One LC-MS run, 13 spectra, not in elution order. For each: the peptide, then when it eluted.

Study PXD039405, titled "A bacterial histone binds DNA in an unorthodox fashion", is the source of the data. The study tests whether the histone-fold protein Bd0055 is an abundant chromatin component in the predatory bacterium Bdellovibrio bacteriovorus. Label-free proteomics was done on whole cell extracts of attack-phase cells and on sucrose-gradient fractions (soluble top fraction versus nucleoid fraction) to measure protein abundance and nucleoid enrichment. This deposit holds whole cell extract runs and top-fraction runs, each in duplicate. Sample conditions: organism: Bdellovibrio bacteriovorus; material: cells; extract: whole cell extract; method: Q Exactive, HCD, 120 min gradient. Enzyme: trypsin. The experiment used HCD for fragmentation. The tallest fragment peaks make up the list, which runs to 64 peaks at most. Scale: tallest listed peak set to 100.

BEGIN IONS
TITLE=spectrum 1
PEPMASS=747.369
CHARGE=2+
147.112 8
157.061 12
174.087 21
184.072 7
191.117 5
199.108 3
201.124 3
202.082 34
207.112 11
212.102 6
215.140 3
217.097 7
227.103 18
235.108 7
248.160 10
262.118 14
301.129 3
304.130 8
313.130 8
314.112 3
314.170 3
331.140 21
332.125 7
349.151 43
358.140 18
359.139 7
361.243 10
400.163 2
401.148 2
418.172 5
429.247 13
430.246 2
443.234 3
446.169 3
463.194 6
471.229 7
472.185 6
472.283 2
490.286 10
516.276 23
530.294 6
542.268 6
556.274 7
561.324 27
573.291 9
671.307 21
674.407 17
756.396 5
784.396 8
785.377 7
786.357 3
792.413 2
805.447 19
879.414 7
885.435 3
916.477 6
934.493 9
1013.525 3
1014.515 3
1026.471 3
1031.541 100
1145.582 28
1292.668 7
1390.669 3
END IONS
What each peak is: 147.112 is y(1); 248.160 is y(2); 361.243 is y(3); 490.286 is y(4); 561.324 is y(5); 674.407 is y(6); 805.447 is y(7); 934.493 is y(8); 1031.541 is y(9); 516.276 is y(9)^2; 1145.582 is y(10); 573.291 is y(10)^2; 1292.668 is y(11); 202.082 is b(2); 349.151 is b(3); 463.194 is b(4); 916.477 is y(8)-H2O; 1013.525 is y(9)-H2O; 1014.515 is y(9)-NH3; 184.072 is b(2)-H2O; 331.140 is b(3)-H2O; 332.125 is b(3)-NH3; 446.169 is b(4)-NH3; 174.087 is a(2); 199.108 is int PE-CO; 207.112 is int SF-CO; 212.102 is int NP; 215.140 is int LT; 217.097 is int SF-H2O; 227.103 is int PE; 235.108 is int SF; 262.118 is int FN; 314.170 is int IAE; 358.140 is int PEM; 471.229 is int PEMI; 472.185 is int NPEM; 671.307 is int PEMIAE
Candidate sequences: {"NSFNPEMIAELTK": "99%"}
RT: 122.3 min

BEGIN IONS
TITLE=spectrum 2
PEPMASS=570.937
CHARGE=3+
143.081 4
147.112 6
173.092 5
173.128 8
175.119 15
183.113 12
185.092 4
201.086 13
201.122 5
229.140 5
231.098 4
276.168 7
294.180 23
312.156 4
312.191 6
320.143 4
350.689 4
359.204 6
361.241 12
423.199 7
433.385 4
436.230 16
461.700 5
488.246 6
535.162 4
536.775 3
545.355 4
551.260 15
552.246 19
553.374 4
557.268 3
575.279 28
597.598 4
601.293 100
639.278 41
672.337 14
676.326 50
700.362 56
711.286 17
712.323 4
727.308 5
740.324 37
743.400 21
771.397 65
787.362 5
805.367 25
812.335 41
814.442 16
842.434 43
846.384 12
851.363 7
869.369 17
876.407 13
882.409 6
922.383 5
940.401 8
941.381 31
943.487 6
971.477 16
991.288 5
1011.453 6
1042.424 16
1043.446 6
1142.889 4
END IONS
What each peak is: 175.119 is y(1); 276.168 is y(2); 423.199 is y(3); 552.246 is y(4); 639.278 is y(5); 320.143 is y(5)^2; 740.324 is y(6); 869.369 is y(7); 940.401 is y(8); 1011.453 is y(9); 601.293 is b(5); 700.362 is b(6); 350.689 is b(6)^2; 771.397 is b(7); 842.434 is b(8); 971.477 is b(9); 536.775 is b(10)^2; 359.204 is y(3)-CH4SO; 488.246 is y(4)-CH4SO; 575.279 is y(5)-CH4SO; 676.326 is y(6)-CH4SO; 805.367 is y(7)-CH4SO; 851.363 is y(7)-H2O; 876.407 is y(8)-CH4SO; 922.383 is y(8)-H2O; 461.700 is y(8)-H2O^2; 743.400 is a(7); 814.442 is a(8); 943.487 is a(9); 143.081 is int AA; 173.092 is int AE-CO; 201.086 is int AE; 231.098 is int ET
Candidate sequences: {"IRDTDVAAETSEM[Oxidation]TR": "99%"}
RT: 49.1 min

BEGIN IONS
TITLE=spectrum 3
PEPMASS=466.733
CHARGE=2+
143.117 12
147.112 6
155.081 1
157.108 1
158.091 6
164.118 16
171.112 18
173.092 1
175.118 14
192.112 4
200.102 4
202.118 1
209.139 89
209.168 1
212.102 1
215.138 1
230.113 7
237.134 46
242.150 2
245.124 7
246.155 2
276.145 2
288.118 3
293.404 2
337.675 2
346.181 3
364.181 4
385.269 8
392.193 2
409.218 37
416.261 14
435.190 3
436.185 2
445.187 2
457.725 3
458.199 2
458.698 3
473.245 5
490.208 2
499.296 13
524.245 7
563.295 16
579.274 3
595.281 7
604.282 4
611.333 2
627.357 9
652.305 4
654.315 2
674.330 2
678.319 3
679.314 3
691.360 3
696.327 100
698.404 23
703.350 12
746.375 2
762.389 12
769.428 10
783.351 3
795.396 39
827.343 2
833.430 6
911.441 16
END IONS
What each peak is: 175.118 is y(1); 595.281 is y(5); 696.327 is y(6); 795.396 is y(7); 237.134 is b(2); 409.218 is b(4); 524.245 is b(5); 157.108 is y(1)-H2O; 158.091 is y(1)-NH3; 245.124 is y(2)-NH3; 392.193 is y(3)-NH3; 678.319 is y(6)-H2O; 209.139 is a(2); 457.725 is precursor-H2O^2; 155.081 is int TA-H2O; 173.092 is int TA; 288.118 is int TAD
Candidate sequences: {"HVTADFSR": "99%"}
Looks chimeric with: VAAQM[Oxidation]GLAR, charge 2, m/z 466.75; its peaks: 171.112 is b(2); 242.150 is b(3); 246.155 is y(2); 416.261 is y(4); 563.295 is y(5); 762.389 is y(7); 833.430 is y(8)
RT: 40.8 min

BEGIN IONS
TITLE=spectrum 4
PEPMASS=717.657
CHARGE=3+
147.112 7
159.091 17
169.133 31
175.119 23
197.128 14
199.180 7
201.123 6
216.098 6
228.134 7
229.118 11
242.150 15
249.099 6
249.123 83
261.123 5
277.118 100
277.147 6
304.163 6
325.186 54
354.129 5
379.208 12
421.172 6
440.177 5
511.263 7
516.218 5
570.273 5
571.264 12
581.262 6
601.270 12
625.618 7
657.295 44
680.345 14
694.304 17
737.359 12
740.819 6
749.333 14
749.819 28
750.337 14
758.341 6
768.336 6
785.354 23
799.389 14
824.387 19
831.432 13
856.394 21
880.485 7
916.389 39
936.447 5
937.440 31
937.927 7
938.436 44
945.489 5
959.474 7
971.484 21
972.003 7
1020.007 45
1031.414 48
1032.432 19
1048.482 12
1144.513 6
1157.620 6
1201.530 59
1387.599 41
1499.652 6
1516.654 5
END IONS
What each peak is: 175.119 is y(1); 304.163 is y(2); 570.273 is y(4); 657.295 is y(5); 785.354 is y(6); 916.389 is y(7); 1031.414 is y(8); 516.218 is y(8)^2; 1144.513 is y(9); 1201.530 is y(10); 601.270 is y(10)^2; 1387.599 is y(11); 694.304 is y(11)^2; 758.341 is y(12)^2; 856.394 is y(14)^2; 571.264 is y(14)^3; 937.927 is y(15)^2; 625.618 is y(15)^3; 277.118 is b(2); 440.177 is b(3); 768.336 is y(6)-NH3; 749.333 is y(12)-H2O^2; 749.819 is y(12)-NH3^2; 249.123 is a(2); 169.133 is int PV-CO; 197.128 is int PV; 201.123 is int ID-CO; 216.098 is int QS; 228.134 is int VQ; 229.118 is int ID; 261.123 is int YP; 325.186 is int PVQ; 511.263 is int PVQW; 159.091 is imm. W
Candidate sequences: {"FEYPVQWGIDMQSEHER": "99%"}
RT: 117.0 min

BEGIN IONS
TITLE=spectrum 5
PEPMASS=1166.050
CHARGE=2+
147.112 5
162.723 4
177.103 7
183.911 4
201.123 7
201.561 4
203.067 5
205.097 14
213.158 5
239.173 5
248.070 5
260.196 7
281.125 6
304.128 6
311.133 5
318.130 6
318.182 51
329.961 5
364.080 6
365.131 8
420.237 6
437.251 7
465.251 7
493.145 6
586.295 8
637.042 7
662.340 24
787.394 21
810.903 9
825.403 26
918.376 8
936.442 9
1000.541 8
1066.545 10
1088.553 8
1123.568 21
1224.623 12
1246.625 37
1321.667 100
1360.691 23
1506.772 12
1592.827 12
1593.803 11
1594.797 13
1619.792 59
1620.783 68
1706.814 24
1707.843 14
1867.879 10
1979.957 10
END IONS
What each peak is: 147.112 is y(1); 260.196 is y(2); 662.340 is y(6); 825.403 is y(7); 1066.545 is y(9); 1123.568 is y(10); 1224.623 is y(11); 1321.667 is y(12); 1619.792 is y(15); 1706.814 is y(16); 205.097 is b(2); 318.182 is b(3); 465.251 is b(4); 936.442 is y(8)-NH3; 177.103 is a(2); 248.070 is int C[Carbamidomethyl]S; 1620.783 is y(15)+i
Candidate sequences: {"GFLFC[Carbamidomethyl]SPSNPTGLQYSADELK": "99%"}
RT: 126.2 min

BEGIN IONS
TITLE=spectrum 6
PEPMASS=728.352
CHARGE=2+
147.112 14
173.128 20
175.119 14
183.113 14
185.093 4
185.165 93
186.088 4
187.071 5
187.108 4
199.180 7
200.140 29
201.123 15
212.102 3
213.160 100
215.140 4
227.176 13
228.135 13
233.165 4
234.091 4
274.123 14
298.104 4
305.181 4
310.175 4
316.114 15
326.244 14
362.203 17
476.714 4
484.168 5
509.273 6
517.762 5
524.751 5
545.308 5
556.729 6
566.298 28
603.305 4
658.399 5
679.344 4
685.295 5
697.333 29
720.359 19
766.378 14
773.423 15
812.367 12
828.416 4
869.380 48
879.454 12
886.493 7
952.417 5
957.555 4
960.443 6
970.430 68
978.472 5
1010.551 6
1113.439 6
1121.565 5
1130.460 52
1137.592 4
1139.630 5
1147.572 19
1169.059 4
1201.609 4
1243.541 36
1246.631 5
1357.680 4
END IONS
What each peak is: 147.112 is y(1); 305.181 is y(3); 362.203 is y(4); 509.273 is y(5); 566.298 is y(6); 697.333 is y(7); 812.367 is y(8); 869.380 is y(9); 970.430 is y(10); 1130.460 is y(11); 1243.541 is y(12); 213.160 is b(2); 326.244 is b(3); 200.140 is y(2)-H2O; 201.123 is y(2)-NH3; 952.417 is y(10)-H2O; 476.714 is y(10)-H2O^2; 1113.439 is y(11)-NH3; 556.729 is y(11)-H2O^2; 185.165 is a(2); 199.180 is int LL-CO; 227.176 is int LL; 274.123 is int LC[Carbamidomethyl]
Candidate sequences: {"VLLC[Carbamidomethyl]TGDMGFGSAK": "99%"}
RT: 105.9 min

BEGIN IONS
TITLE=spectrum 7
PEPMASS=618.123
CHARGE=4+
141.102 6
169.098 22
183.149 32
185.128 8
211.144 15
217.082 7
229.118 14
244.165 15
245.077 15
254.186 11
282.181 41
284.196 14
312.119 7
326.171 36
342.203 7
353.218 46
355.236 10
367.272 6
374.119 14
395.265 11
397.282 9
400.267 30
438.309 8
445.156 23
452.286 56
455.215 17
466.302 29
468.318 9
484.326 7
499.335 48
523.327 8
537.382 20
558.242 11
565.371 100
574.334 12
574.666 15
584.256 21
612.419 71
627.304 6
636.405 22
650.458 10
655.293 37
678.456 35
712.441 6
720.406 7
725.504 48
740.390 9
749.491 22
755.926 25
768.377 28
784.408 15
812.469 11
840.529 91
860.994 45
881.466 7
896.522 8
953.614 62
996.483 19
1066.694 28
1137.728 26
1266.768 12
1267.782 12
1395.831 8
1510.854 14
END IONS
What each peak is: 244.165 is y(2); 400.267 is y(3); 499.335 is y(4); 612.419 is y(5); 725.504 is y(6); 840.529 is y(7); 953.614 is y(8); 1066.694 is y(9); 1137.728 is y(10); 1266.768 is y(11); 1395.831 is y(12); 1510.854 is y(13); 755.926 is y(13)^2; 812.469 is y(14)^2; 860.994 is y(15)^2; 574.334 is y(15)^3; 896.522 is y(16)^2; 211.144 is b(2); 282.181 is b(3); 395.265 is b(4); 466.302 is b(5); 565.371 is b(6); 678.456 is b(7); 749.491 is b(8); 183.149 is a(2); 254.186 is a(3); 367.272 is a(4); 438.309 is a(5); 650.458 is a(7); 141.102 is int PA-CO; 169.098 is int PA; 185.128 is int AI; 217.082 is int DE-CO; 229.118 is int LD; 245.077 is int DE; 284.196 is int IAV; 326.171 is int PLD; 342.203 is int LLD; 353.218 is int PAIA; 355.236 is int AIAV; 374.119 is int DEE; 397.282 is int IAVL; 445.156 is int DEEA; 452.286 is int PAIAV; 455.215 is int PLDE; 584.256 is int PLDEE; 655.293 is int PLDEEA; 574.666 is y(15)^3+i; 1267.782 is y(11)+i
Candidate sequences: {"LPAIAVLAPLDEEALLDILVRPK": "99%"}
RT: 141.9 min

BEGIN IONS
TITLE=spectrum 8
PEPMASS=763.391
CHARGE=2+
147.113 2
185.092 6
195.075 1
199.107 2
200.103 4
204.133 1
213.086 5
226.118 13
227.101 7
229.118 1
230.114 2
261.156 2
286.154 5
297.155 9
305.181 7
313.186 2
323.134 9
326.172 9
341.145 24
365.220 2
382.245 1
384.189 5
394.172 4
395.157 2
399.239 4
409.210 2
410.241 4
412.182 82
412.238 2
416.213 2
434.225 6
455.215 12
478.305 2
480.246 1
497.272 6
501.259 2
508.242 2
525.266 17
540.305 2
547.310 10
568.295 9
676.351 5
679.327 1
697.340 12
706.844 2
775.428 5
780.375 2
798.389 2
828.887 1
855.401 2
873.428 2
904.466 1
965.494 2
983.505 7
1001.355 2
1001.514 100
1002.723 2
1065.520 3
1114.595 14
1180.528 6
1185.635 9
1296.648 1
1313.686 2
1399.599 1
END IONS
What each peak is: 147.113 is y(1); 204.133 is y(2); 305.181 is y(3); 434.225 is y(4); 547.310 is y(5); 676.351 is y(6); 904.466 is y(8); 1001.514 is y(9); 501.259 is y(9)^2; 1114.595 is y(10); 1185.635 is y(11); 1313.686 is y(12); 213.086 is b(2); 341.145 is b(3); 412.182 is b(4); 525.266 is b(5); 416.213 is y(4)-H2O; 983.505 is y(9)-H2O; 195.075 is b(2)-H2O; 323.134 is b(3)-H2O; 394.172 is b(4)-H2O; 395.157 is b(4)-NH3; 508.242 is b(5)-NH3; 185.092 is a(2); 384.189 is a(4); 497.272 is a(5); 199.107 is int PE-CO; 200.103 is int QA; 226.118 is int PQ; 227.101 is int PE; 229.118 is int EV; 297.155 is int PQA; 313.186 is int QAI; 326.172 is int PEV; 410.241 is int PQAI; 455.215 is int PEVE; 568.295 is int PEVEL; 697.340 is int PEVELE
Candidate sequences: {"DPQAIPEVELETGK": "99%"}
RT: 104.3 min

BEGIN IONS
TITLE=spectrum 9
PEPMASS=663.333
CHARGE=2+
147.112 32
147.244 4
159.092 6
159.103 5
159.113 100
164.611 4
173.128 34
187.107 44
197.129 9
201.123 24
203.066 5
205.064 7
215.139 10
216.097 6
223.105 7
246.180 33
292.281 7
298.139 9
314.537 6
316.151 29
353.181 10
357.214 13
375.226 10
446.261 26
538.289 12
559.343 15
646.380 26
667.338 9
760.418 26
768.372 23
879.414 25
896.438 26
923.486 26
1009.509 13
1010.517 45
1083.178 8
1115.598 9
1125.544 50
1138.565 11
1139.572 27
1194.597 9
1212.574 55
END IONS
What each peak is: 147.112 is y(1); 246.180 is y(2); 375.226 is y(3); 446.261 is y(4); 559.343 is y(5); 646.380 is y(6); 760.418 is y(7); 923.486 is y(8); 1010.517 is y(9); 1125.544 is y(10); 1212.574 is y(11); 201.123 is b(2); 316.151 is b(3); 357.214 is y(3)-H2O; 298.139 is b(3)-H2O; 173.128 is a(2); 203.066 is int SD
Candidate sequences: {"ISDSYNSLAEVK": "99%"}
RT: 77.8 min

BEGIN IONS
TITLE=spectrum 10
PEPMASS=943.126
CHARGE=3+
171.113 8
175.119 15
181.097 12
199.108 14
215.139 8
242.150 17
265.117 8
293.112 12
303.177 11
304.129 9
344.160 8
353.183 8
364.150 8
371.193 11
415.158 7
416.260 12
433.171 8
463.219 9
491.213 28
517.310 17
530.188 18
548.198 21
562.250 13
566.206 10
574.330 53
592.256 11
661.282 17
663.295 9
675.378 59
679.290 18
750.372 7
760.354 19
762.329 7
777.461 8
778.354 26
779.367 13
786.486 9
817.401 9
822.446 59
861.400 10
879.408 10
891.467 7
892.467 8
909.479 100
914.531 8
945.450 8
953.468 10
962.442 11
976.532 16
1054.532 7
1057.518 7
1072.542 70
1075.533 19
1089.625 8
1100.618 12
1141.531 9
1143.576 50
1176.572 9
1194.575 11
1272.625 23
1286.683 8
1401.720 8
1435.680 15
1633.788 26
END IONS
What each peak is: 175.119 is y(1); 303.177 is y(2); 416.260 is y(3); 517.310 is y(4); 574.330 is y(5); 675.378 is y(6); 822.446 is y(7); 909.479 is y(8); 1072.542 is y(9); 1143.576 is y(10); 1272.625 is y(11); 1435.680 is y(12); 1633.788 is y(14); 817.401 is y(14)^2; 566.206 is b(5); 679.290 is b(6); 778.354 is b(7); 879.408 is b(8); 1194.575 is b(11); 891.467 is y(8)-H2O; 1054.532 is y(9)-H2O; 433.171 is b(4)-H2O; 548.198 is b(5)-H2O; 661.282 is b(6)-H2O; 760.354 is b(7)-H2O; 861.400 is b(8)-H2O; 962.442 is b(9)-H2O; 1075.533 is b(10)-H2O; 1176.572 is b(11)-H2O; 171.113 is int TP-CO; 181.097 is int TP-H2O; 199.108 is int TP; 215.139 is int TI; 242.150 is int LQ; 265.117 is int YT; 293.112 is int YE; 364.150 is int YEA; 463.219 is int TPTY; 491.213 is int PTYE; 562.250 is int PTYEA; 892.467 is y(8)-H2O+i
Candidate sequences: {"EGYTDLVTTITPTYEAYSFTGTLQR": "99%"}
RT: 134.5 min

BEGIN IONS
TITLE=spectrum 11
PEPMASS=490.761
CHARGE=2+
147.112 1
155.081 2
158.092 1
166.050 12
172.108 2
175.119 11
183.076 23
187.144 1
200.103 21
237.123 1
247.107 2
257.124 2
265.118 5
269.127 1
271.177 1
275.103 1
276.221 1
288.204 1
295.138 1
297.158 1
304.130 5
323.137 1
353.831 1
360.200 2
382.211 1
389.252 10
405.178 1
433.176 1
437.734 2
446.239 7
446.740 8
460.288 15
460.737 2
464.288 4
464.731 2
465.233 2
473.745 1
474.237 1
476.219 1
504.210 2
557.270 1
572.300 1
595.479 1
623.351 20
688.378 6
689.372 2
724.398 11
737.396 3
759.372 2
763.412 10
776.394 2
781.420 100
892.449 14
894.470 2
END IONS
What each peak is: 175.119 is y(1); 288.204 is y(2); 389.252 is y(3); 460.288 is y(4); 623.351 is y(5); 724.398 is y(6); 781.420 is y(7); 200.103 is b(2); 257.124 is b(3); 158.092 is y(1)-NH3; 271.177 is y(2)-NH3; 763.412 is y(7)-H2O; 382.211 is y(7)-H2O^2; 892.449 is y(8)-NH3; 446.239 is y(8)-H2O^2; 183.076 is b(2)-NH3; 504.210 is b(5)-NH3; 172.108 is a(2); 237.123 is int TY-CO; 247.107 is int TY-H2O; 265.118 is int TY; 446.740 is y(8)-H2O^2+i
Candidate sequences: {"AQGTYATIR": "99%"}
RT: 48.4 min

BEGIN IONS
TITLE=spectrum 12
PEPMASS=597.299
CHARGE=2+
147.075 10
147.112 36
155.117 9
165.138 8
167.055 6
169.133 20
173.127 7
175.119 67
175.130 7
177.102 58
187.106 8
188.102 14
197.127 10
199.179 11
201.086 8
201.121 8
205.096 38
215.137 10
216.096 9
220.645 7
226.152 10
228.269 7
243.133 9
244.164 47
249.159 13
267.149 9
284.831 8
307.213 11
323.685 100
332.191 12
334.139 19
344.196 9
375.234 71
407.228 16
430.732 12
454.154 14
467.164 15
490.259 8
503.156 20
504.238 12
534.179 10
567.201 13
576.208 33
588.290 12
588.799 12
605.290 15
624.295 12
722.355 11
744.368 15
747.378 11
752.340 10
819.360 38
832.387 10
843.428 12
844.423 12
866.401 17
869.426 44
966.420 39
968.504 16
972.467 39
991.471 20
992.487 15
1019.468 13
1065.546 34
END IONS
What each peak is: 175.119 is y(1); 375.234 is y(3); 490.259 is y(4); 323.685 is y(5)^2; 430.732 is y(7)^2; 205.096 is b(2); 334.139 is b(3); 819.360 is b(7); 1019.468 is b(9); 744.368 is y(6)-NH3; 843.428 is y(7)-NH3; 972.467 is y(8)-NH3; 177.102 is a(2); 588.290 is precursor-H2O^2; 173.127 is int SL-CO; 201.121 is int SL
Candidate sequences: {"GFEVDRDSLR": "99%"}
RT: 63.7 min

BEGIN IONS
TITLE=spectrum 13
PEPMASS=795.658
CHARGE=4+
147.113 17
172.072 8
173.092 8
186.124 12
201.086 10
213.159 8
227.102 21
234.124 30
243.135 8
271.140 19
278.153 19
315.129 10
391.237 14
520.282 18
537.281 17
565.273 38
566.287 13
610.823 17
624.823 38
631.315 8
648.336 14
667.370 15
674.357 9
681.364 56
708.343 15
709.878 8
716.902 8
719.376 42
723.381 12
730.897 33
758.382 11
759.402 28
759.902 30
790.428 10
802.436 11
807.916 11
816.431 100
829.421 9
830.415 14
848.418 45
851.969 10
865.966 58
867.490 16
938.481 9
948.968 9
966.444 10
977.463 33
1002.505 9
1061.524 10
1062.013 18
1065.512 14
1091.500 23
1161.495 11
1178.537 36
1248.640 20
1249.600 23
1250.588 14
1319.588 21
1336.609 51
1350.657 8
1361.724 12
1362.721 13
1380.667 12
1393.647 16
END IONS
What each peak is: 147.113 is y(1); 278.153 is y(2); 391.237 is y(3); 520.282 is y(4); 648.336 is y(5); 719.376 is y(6); 848.418 is y(7); 977.463 is y(8); 1091.500 is y(9); 1178.537 is y(10); 1336.609 is y(12); 201.086 is b(2); 315.129 is b(3); 565.273 is b(5); 790.428 is b(7); 1002.505 is b(9); 1248.640 is b(11); 624.823 is b(11)^2; 1361.724 is b(12); 681.364 is b(12)^2; 730.897 is b(13)^2; 759.402 is b(14)^2; 816.431 is b(15)^2; 865.966 is b(16)^2; 631.315 is y(5)-NH3; 830.415 is y(7)-H2O; 1319.588 is y(12)-NH3; 566.287 is b(10)-H2O^2; 807.916 is b(15)-NH3^2; 173.092 is a(2); 537.281 is a(5); 172.072 is int GN; 213.159 is int VI; 243.135 is int EL; 271.140 is int VGN; 759.902 is b(14)^2+i; 1362.721 is b(12)+i
Candidate sequences: {"AENLHPKPDFVIVGNVISASNEEAQELMK": "99%"}
RT: 124.9 min